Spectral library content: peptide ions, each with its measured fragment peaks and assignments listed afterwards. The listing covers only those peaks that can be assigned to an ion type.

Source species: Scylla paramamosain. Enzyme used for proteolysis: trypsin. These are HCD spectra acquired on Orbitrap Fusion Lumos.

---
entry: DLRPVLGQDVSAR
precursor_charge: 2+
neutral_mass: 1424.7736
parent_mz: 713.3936
mz: [112.087,158.092,169.134,175.119,197.128,201.123,229.118,229.130,270.193,385.220,432.257,590.825,610.319,655.880,694.425,732.362,845.447,879.504,944.515,994.531,1041.568]
ab: [11,17,15,53,13,33,10,8,9,21,47,10,9,84,9,21,28,29,10,50,100]
ann: ["immonium R-NH3","y(1)-NH3","PV-CO internal","y(1)","PV internal","a(2)","b(2)","y(2)-NH3","LR internal","b(3)","y(4)","b(11)^2","PVLGQD internal","y(12)^2","b(6)","y(7)","y(8)","b(8)","y(9)","b(9)","y(10)"]
Conf.: 99%

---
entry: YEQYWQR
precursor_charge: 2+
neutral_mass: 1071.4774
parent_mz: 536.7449
mz: [102.055,136.076,175.119,265.118,489.257,652.319,780.378,909.419]
ab: [18,100,59,21,13,23,26,15]
ann: ["immonium E","immonium Y","y(1)","a(2)","y(3)","y(4)","y(5)","y(6)"]
Conf.: 99%